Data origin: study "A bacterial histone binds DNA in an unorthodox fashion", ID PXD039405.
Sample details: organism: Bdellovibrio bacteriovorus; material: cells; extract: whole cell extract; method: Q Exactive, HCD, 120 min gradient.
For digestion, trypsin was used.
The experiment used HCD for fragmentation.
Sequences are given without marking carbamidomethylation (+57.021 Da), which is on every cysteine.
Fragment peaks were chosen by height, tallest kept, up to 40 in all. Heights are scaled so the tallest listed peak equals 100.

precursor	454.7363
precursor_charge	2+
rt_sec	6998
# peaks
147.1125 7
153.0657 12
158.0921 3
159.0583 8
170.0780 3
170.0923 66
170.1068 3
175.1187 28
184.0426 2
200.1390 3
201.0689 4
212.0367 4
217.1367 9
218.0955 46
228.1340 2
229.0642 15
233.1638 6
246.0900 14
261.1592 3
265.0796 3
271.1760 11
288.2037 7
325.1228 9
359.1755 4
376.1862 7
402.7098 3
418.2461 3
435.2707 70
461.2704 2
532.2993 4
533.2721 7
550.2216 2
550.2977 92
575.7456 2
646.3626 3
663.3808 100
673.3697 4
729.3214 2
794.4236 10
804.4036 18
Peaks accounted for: [(158.0921, "y1-NH3"), (175.1187, "y1"), (218.0955, "a2"), (229.0642, "b2-NH3"), (233.1638, "internal FL-CO"), (246.0900, "b2"), (261.1592, "internal FL"), (271.1760, "y2-NH3"), (288.2037, "y2"), (359.1755, "b3"), (376.1862, "internal IDF"), (418.2461, "y3-NH3"), (435.2707, "y3"), (533.2721, "y4-NH3"), (550.2977, "y4"), (663.3808, "y5"), (794.4236, "y6")]
Best candidate: NMIDFLR
Probability correct: 0.99
Mods: none | Monoisotopic mass: 907.4586 Da | Share of listed intensity explained: 71% | Backbone bonds with an ion: 6 of 6 | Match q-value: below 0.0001 | Measured neutral mass: 907.458 Da